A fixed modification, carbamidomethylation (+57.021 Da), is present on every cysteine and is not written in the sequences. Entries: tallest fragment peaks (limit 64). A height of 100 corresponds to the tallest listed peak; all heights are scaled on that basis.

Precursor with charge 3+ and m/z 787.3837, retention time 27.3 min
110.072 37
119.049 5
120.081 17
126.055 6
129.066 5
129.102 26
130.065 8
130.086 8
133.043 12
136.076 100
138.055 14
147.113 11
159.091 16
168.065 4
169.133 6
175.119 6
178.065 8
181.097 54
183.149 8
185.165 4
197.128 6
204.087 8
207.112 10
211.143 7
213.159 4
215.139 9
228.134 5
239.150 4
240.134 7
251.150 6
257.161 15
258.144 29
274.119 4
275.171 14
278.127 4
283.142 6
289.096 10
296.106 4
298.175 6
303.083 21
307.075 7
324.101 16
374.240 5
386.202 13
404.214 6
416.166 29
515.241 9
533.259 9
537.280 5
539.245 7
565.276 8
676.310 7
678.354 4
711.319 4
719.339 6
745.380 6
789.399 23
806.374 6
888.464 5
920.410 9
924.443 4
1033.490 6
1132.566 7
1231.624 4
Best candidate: YCQLENAHLVVINSWEEQK
Estimated confidence: 99%
Competing matches: none found
Modified residues: only the fixed ones
Elemental formula: C104H158N28O33S
Calculated mass: 2359.1267 Da
Error: +1.1 ppm
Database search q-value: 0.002
Species: Homo sapiens
Residues the ladder does not order: Y1-C2, Q3-L9
Fragment assignments: 110.072 is Imm-H; 129.102 is y1-18; 130.086 is y1-17; 133.043 is Imm-C(cam); 136.076 is Imm-Y; 147.113 is y1; 159.091 is Imm-W; 185.165 is int(LV-28); 213.159 is int(LV); 228.134 is int(IN); 251.150 is int(HL); 257.161 is y2-18; 258.144 is y2-17; 274.119 is int(SW); 275.171 is y2; 289.096 is int(CQ); 296.106 is a2; 324.101 is b2; 386.202 is y3-18; 404.214 is y3; 515.241 is y4-18; 533.259 is y4; 719.339 is y5; 806.374 is y6; 920.410 is y7; 1033.490 is y8; 1132.566 is y9; 1231.624 is y10

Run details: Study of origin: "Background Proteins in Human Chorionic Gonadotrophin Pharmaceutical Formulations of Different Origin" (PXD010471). The origin of the sample is Homo sapiens. Proteolysis was carried out with trypsin. Data were collected with HCD fragmentation on Q Exactive.